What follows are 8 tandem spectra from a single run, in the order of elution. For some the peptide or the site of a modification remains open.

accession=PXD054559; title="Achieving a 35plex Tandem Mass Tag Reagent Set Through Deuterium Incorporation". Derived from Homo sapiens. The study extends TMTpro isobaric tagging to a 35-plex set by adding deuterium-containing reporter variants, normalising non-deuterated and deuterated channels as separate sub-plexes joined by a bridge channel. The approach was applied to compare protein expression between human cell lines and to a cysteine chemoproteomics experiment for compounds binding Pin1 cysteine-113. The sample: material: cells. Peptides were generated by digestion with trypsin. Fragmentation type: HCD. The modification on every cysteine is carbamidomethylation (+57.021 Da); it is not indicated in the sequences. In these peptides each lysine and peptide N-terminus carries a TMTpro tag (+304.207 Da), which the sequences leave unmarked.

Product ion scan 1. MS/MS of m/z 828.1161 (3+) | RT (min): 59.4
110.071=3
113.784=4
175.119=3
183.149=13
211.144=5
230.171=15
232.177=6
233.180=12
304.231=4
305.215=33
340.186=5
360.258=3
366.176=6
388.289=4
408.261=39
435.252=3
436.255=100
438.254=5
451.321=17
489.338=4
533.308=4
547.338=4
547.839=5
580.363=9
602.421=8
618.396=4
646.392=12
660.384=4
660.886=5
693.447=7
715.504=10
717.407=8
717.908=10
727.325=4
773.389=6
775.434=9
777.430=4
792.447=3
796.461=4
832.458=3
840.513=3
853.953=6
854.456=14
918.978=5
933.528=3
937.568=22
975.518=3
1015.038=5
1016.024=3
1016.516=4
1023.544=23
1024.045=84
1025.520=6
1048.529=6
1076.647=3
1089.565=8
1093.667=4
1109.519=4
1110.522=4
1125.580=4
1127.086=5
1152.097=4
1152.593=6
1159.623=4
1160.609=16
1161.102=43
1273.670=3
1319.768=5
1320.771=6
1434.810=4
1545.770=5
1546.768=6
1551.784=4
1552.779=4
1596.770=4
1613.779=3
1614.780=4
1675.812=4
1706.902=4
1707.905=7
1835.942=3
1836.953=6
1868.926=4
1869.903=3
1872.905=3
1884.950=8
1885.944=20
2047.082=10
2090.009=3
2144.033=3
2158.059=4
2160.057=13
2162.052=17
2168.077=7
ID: MPIEGSENPERPFLEK selected as M+1 [45%] or MPIEGSEN(+0.98)PERPFLEK [40%]
Fragment annotation, taking the likeliest candidate: cleaved tag (305.215); int(PIE) (340.186); a1 (408.261); b1 (436.255); y1 (451.321); b2 (533.308); y6++ (547.338); y6++ isotope (547.839); y2 (580.363); a3 (618.396); b3 (646.392); y8++ (660.384); y8++ isotope (660.886); y3 (693.447); y9++ (717.407); y9++ isotope (717.908); b4 (775.434); b5 (832.458); y4 (840.513); y12++ (853.953); y12++ isotope (854.456); y5 (937.568); y15-NH3++ (1015.038); y15++ (1023.544); y15++ isotope (1024.045); b7 (1048.529); y6-NH3 (1076.647); y6 (1093.667); y8 (1319.768); y8 isotope (1320.771); y12 (1706.902); y12 isotope (1707.905); y13 (1835.942); y13 isotope (1836.953); b14-NH3 (1884.950); b14-NH3 isotope (1885.944)

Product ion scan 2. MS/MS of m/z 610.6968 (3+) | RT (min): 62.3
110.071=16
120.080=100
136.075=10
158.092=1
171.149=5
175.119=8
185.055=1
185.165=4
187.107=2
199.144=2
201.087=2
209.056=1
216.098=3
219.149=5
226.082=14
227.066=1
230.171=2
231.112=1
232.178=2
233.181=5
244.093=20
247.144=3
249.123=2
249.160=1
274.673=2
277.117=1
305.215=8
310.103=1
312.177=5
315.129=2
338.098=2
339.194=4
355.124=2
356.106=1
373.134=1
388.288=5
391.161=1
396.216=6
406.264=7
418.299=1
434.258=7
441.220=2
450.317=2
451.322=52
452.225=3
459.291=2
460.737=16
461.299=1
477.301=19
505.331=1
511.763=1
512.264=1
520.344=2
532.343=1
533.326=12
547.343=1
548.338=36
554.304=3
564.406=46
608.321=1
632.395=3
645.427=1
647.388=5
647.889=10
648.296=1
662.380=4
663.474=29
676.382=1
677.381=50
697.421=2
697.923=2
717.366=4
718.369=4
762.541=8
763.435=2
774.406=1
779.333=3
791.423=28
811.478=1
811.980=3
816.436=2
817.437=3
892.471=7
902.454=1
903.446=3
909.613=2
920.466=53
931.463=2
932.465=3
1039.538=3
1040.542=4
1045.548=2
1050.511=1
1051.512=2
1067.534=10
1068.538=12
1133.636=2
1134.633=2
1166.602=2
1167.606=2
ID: TAAENEFVVLK selected as M+1 [98%]
Fragment annotation: Imm-F (120.080); int(VV-CO) (171.149); int(VV) (199.144); int(AE) (201.087); int(EN-CO) (216.098); int(FV-CO) (219.149); int(EN-H2O) (226.082); int(EN) (244.093); int(FV) (247.144); int(EF-CO) (249.123); int(EF) (277.117); cleaved tag (305.215); int(AEN) (315.129); int(ENE-H2O) (355.124); int(ENE) (373.134); int(NEF) (391.161); b1 (406.264); y1 (451.322); b2-H2O (459.291); b2 (477.301); a3 (520.344); b3 (548.338); y2 (564.406); y3 (663.474); b4 (677.381); y4 (762.541); b5 (791.423); a6 (892.471); b6-H2O (902.454); b6-NH3 (903.446); y5 (909.613); b6 (920.466); a7 (1039.538); a7 isotope (1040.542); b7-NH3 (1050.511); b7-NH3 isotope (1051.512); b7 (1067.534); b7 isotope (1068.538); b8 (1166.602); b8 isotope (1167.606)

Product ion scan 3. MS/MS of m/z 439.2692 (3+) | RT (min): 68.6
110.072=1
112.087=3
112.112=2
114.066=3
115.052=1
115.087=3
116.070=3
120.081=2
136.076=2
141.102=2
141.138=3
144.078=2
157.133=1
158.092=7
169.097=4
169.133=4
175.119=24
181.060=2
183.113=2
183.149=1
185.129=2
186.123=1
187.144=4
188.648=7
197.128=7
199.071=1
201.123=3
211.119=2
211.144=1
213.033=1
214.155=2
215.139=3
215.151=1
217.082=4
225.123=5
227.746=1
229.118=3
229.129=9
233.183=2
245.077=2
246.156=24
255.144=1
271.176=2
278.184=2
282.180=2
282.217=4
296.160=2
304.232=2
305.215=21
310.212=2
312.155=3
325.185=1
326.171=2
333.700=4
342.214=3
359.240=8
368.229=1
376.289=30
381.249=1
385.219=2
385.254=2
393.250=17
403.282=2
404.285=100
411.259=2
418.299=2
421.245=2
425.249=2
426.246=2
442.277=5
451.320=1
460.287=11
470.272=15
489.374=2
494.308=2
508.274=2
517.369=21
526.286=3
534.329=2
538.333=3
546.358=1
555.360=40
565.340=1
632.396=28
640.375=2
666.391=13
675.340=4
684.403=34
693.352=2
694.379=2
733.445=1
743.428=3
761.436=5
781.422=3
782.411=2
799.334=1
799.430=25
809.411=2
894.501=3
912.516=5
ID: VLDELT(-18.01)LAR [90%]
Fragment annotation: Imm-R-NH3 (112.087); int(LA-CO) (157.133); y1-NH3 (158.092); int(LT(-18.01)-CO) (169.133); y1 (175.119); int(LA) (185.129); int(LT(-18.01)) (197.128); int(LD-CO) (201.123); int(DE-CO) (217.082); int(LD) (229.118); y2-NH3 (229.129); int(DE) (245.077); y2 (246.156); y5++ (278.184); cleaved tag (305.215); int(LT(-18.01)L) (310.212); int(ELT(-18.01)) (326.171); y6-H2O++ (333.700); y3-NH3 (342.214); y3 (359.240); a1 (376.289); int(LT(-18.01)LA) (381.249); b1 (404.285); y4-NH3 (425.249); y4 (442.277); a2 (489.374); b2 (517.369); y5-NH3 (538.333); y5 (555.360); b3 (632.396); y6-H2O (666.391); y6 (684.403); a4 (733.445); b4-H2O (743.428); b4 (761.436); y7-H2O (781.422); y7-NH3 (782.411); y7 (799.430); y8-H2O (894.501); y8 (912.516)

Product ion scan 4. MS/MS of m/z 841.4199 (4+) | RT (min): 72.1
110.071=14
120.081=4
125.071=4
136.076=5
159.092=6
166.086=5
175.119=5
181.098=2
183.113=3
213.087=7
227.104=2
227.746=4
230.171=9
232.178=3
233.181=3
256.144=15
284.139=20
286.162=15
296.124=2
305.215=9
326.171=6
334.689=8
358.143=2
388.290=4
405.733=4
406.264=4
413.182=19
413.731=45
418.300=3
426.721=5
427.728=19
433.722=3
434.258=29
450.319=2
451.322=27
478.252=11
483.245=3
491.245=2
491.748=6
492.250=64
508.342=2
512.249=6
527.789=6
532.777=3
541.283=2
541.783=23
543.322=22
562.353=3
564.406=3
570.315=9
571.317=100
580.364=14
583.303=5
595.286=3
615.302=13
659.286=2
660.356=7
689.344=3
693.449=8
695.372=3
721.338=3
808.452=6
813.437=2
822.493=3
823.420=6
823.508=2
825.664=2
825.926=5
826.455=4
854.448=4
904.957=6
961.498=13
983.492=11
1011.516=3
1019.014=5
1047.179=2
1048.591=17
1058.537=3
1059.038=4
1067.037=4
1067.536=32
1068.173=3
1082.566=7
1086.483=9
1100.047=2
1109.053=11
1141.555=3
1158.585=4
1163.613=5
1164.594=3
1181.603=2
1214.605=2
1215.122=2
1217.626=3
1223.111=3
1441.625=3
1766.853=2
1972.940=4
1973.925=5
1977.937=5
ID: no peptide assigned

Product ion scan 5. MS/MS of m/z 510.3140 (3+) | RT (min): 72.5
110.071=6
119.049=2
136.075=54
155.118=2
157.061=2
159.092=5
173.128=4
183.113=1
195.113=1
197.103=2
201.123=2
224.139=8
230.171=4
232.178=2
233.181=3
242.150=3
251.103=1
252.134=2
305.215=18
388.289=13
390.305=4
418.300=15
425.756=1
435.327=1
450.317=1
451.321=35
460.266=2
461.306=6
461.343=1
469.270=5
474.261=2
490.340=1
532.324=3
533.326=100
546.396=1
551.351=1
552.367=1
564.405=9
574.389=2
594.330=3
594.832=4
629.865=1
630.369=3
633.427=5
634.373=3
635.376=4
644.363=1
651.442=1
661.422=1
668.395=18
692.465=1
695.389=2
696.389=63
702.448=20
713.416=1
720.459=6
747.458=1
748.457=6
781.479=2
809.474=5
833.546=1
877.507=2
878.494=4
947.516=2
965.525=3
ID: LDYLS(-18.01)SLK [55%] or LDYLSS(-18.01)LK [35%]
Fragment annotation, taking the likeliest candidate: Imm-Y (136.075); int(LS(-18.01)-CO) (155.118); int(S(-18.01)S) (157.061); int(SL-CO) (173.128); int(LS(-18.01)) (183.113); int(SL) (201.123); cleaved tag (305.215); a1 (390.305); b1 (418.300); y1 (451.321); b2 (533.326); y2-H2O (546.396); y2 (564.405); y3-H2O (633.427); y3 (651.442); a3 (668.395); b3 (696.389); y4-H2O (702.448); y4 (720.459); a4 (781.479); b4 (809.474); y5 (833.546); b5 (878.494); b6-H2O (947.516); b6 (965.525)

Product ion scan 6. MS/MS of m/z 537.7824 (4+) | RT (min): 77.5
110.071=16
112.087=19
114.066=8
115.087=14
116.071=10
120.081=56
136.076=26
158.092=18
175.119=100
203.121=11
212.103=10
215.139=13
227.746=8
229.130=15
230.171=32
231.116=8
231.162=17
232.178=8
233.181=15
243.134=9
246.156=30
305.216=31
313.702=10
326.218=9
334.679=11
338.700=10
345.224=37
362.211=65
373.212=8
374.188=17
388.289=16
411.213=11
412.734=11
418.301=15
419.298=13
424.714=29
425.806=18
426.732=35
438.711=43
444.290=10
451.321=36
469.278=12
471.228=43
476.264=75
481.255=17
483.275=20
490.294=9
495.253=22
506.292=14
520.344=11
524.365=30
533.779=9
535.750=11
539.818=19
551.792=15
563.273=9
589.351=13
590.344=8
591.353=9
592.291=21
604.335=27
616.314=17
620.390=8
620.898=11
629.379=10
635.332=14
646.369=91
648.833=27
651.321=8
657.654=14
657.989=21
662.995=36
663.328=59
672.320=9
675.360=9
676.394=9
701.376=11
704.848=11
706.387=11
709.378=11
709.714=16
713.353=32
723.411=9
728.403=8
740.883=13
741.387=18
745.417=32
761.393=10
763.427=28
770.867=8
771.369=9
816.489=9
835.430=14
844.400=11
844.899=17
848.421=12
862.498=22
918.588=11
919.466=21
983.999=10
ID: RFDEILEASDGIMVAR plus a sodium ion in place of a proton (+21.982 Da), site not determined [90%]
Fragment annotation: Imm-R-NH3 (112.087); Imm-F (120.081); y1-NH3 (158.092); y1 (175.119); int(MV-CO) (203.121); int(EI-CO) (215.139); y2-NH3 (229.130); int(MV) (231.116); b1++ (231.162); int(EI) (243.134); y2 (246.156); cleaved tag (305.216); y3 (345.224); b3++ (362.211); y8++ (424.714); b4++ (426.732); y4 (476.264); b5++ (483.275); y10++ (535.750); b6++ (539.818); y5 (589.351); b2-NH3 (591.353); y11++ (592.291); y6 (646.369); y12++ (648.833); y13-NH3++ (704.848); b3-NH3 (706.387); y13++ (713.353); b3 (723.411); y7 (761.393); y14++ (770.867); y14++ isotope (771.369); b4-NH3 (835.430); y15++ (844.400); y15++ isotope (844.899); y8 (848.421); y9 (919.466)

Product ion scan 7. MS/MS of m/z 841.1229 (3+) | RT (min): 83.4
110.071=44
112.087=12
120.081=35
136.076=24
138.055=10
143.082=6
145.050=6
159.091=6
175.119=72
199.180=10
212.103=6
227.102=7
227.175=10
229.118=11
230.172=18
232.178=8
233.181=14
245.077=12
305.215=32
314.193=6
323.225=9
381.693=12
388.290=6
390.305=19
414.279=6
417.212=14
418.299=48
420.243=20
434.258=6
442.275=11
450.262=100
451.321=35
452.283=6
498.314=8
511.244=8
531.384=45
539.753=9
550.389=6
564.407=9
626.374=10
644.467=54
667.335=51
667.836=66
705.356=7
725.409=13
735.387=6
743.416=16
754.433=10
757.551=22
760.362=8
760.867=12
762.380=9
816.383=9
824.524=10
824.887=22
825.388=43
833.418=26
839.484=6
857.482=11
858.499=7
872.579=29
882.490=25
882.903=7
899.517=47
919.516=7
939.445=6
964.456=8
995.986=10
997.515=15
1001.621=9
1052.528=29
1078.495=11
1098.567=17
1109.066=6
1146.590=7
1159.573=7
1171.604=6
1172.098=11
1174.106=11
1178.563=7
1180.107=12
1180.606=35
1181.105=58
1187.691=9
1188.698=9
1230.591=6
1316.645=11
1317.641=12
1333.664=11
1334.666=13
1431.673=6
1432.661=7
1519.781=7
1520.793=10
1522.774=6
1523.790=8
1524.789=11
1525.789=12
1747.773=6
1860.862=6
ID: IIILDEADSMTDGAQQALRR selected as M+1 [90%]
Fragment annotation: Imm-R-NH3 (112.087); y1 (175.119); cleaved tag (305.215); y2-NH3 (314.193); a1 (390.305); b1 (418.299); y8++ (450.262); y4-NH3 (498.314); b2 (531.384); y5-NH3 (626.374); b3 (644.467); y12++ (667.335); y12++ isotope (667.836); y6-NH3 (754.433); b4 (757.551); y14++ (760.362); y14++ isotope (760.867); y15-NH3++ (816.383); y15++ (824.887); y15++ isotope (825.388); b5 (872.579); y8-NH3 (882.490); y8 (899.517); y9-NH3 (997.515); b6 (1001.621); y10-NH3 (1098.567); b8 (1187.691); b8 isotope (1188.698); y12-NH3 (1316.645); y12-NH3 isotope (1317.641); y12 (1333.664); y12 isotope (1334.666); y13-NH3 (1431.673)

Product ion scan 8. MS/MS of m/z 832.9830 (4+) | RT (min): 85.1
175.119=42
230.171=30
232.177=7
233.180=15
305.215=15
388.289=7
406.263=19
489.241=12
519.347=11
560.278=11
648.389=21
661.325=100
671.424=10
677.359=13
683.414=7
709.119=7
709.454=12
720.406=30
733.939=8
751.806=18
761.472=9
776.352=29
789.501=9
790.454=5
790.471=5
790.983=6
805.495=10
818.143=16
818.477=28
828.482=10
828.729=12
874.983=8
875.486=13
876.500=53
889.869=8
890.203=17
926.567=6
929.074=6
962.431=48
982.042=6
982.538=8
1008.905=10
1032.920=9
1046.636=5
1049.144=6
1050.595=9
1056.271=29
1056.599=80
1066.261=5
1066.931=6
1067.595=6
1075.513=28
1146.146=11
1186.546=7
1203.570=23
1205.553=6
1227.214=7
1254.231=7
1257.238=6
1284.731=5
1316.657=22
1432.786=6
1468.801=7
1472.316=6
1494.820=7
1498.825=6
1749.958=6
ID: TIELDGKTIKLQIWDTAGQER selected as M+1 [99%]
Fragment annotation: y1 (175.119); cleaved tag (305.215); b1 (406.263); y4 (489.241); b2 (519.347); y5 (560.278); b3 (648.389); y6 (661.325); b10+++ (671.424); b7++ (683.414); b11+++ (709.119); b11+++ isotope (709.454); b8++ (733.939); b12+++ (751.806); b4 (761.472); y7 (776.352); b13+++ (789.501); y16+++ (818.143); y16+++ isotope (818.477); parent-NH3++++ (828.482); parent-NH3++++ isotope (828.729); y12++ (874.983); y12++ isotope (875.486); b5 (876.500); b15+++ (889.869); b15+++ isotope (890.203); y8 (962.431); y14++ (982.042); y14++ isotope (982.538); y9 (1075.513); y10-NH3 (1186.546); y10 (1203.570); y11 (1316.657)